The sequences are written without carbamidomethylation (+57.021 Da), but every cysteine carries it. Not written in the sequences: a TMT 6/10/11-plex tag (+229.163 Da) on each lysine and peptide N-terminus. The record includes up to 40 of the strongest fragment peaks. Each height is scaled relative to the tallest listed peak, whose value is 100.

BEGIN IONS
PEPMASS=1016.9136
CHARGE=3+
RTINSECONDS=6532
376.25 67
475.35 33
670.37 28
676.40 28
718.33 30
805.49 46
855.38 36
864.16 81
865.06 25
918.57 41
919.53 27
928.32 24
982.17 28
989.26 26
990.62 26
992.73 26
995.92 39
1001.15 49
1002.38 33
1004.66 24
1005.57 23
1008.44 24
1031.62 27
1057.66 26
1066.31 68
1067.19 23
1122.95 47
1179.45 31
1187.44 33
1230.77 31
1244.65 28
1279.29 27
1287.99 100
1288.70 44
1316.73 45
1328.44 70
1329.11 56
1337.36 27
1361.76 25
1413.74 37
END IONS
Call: IITITGTQDQIQNAQYLLQ(deam)NSVK - highly likely, 85%; or IITITGTQDQIQNAQYLLQN(deam)SVK - less likely, 5%
The doubt is over which residue is modified.
Modified residues: deamidation on Q19
Chemical formula: C129[13C]8H228N32[15N]2O43
Theoretical neutral mass: 3047.6909 Da
Mass error: +9.2 ppm
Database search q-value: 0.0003
Taxon: Homo sapiens
Residues the ladder does not order: I1-I4, T5-Q8, D9-I11, Q12-A14
Fragment matches, taking the likeliest candidate: 376.25 -> y1+, 475.35 -> y2+, 670.37 -> b4+, 676.40 -> y4+, 805.49 -> y5+, 864.16 -> b14++, 918.57 -> y6+, 919.53 -> y6+ isotope, 928.32 -> b15++, 1031.62 -> y7+, 1057.66 -> b8+, 1066.31 -> b17++, 1122.95 -> b18++, 1187.44 -> b19++, 1244.65 -> b20++, 1287.99 -> b21++, 1328.44 -> b22-H2O++, 1337.36 -> b22++, 1413.74 -> b11+

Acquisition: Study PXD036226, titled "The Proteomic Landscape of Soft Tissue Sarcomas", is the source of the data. The analysed material came from Homo sapiens. Experimental condition: material: formalin-fixed paraffin-embedded tumour tissue; clinical group: soft tissue sarcoma; mixed: 10 sarcoma patient samples plus pooled reference; fraction: high-pH fraction 05. The digestion used trypsin. Run on Orbitrap Fusion Lumos, fragmented with CID. Low-resolution MS/MS; allow 0.5 m/z on fragment masses.